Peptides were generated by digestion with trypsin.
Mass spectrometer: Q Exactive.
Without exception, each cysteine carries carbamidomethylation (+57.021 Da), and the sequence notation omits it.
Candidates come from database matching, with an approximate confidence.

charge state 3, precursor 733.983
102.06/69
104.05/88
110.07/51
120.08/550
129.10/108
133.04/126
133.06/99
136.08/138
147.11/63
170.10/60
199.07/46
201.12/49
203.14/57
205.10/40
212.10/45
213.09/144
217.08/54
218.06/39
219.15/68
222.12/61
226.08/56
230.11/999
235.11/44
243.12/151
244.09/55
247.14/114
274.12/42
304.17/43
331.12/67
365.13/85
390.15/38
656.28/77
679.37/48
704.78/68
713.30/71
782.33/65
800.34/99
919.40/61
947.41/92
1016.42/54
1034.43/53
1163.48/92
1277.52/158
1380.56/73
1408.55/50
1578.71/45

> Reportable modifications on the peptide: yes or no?
Yes. Reportable: cyclisation to pyroglutamate on the N-terminus.

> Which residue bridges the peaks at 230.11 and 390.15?
gap=160.04; residue=cysteine (C) with carbamidomethylation; residue mass=160.03

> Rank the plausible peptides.
#1 (-17.03)-QCRDLGSFSENMVVFGCPN (confidence 0.99)

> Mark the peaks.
{"102.06": "Imm-E", "104.05": "Imm-M", "120.08": "Imm-F", "133.04": "Imm-C(cam)", "133.06": "y(1)", "199.07": "SE-H2O internal", "205.10": "FG internal", "212.10": "y(2)-H2O", "213.09": "y(2)-NH3", "217.08": "SE internal", "218.06": "GC internal", "219.15": "VF-CO internal", "226.08": "EN-H2O internal", "230.11": "y(2)", "235.11": "SF internal", "244.09": "EN internal", "247.14": "VF internal", "304.17": "VFG internal", "331.12": "SEN internal", "365.13": "FGC internal", "390.15": "y(3)", "656.28": "b(5)", "704.78": "b(12)^2", "713.30": "b(6)", "782.33": "b(7)-H2O", "800.34": "b(7)", "919.40": "a(8)", "947.41": "b(8)", "1016.42": "b(9)-H2O", "1034.43": "b(9)", "1163.48": "b(10)", "1277.52": "b(11)", "1380.56": "a(12)", "1408.55": "b(12)"}

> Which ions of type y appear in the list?
y1, y2 and y3.